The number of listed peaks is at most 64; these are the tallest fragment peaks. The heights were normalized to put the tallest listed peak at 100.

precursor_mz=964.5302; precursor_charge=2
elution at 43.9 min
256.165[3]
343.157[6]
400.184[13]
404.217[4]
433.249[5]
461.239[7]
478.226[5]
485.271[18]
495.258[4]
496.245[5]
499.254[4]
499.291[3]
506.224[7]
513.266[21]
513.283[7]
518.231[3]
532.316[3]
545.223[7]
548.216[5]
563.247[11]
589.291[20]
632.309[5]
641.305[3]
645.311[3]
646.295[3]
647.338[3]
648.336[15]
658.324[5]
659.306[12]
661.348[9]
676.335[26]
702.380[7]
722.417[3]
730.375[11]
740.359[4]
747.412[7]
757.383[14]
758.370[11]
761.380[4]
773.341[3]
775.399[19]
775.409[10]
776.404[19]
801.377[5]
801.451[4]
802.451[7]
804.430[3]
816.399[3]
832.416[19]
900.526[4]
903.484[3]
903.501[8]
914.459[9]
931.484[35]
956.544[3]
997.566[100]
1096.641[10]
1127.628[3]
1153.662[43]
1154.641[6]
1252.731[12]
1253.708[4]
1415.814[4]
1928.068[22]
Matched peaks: 404.22 [y4+], 461.24 [y5+ +G], 589.29 [y7+ +GA], 702.38 [y8+ +I], 801.45 [y9+ +V], 900.53 [y10+ +V], 997.57 [y11+ +P], 499.29 [y11++], 1096.64 [y12+ +V], 1153.66 [y13+ +G], 1252.73 [y14+ +V], 1415.81 [y15+ +Y], 400.18 [b4+], 513.27 [b5+ +L], 676.34 [b6+ +Y], 775.40 [b7+ +V], 832.42 [b8+ +G], 931.48 [b9+ +V], 1127.63 [b11+ +PV], 495.26 [b5-H2O+], 496.25 [b5-NH3+], 658.32 [b6-H2O+], 659.31 [b6-NH3+], 757.38 [b7-H2O+], 758.37 [b7-NH3+], 914.46 [b9-NH3+], 485.27 [a5+], 648.34 [a6+], 747.41 [a7+], 804.43 [a8+], 903.50 [a9+], 1928.07 [precursor+], 256.17 [int. VGV], 433.25 [int. LYVG], 506.22 [int. NDLY], 776.40 [b7+ isotope]
Putative peptide: GLNDLYVGVPVVIGAGGAEK (99%)
Modifications: none; Monoisotopic mass: 1927.0415 Da; Mass error: +2.3 ppm; Cleavages seen: 12 of 19; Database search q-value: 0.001; Species: Caulobacter vibrioides; Neutral mass: 1927.046 Da; Residues whose order the peaks leave open: G1-D4, G14-A15, G17-K20

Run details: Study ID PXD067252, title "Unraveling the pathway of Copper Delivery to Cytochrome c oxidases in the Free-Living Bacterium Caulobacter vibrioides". Species sampled: Caulobacter vibrioides NA1000. Sample details: strain: NA1000; material: whole cells. Enzymatic digestion was performed using trypsin. MS/MS acquired on timsTOF Pro.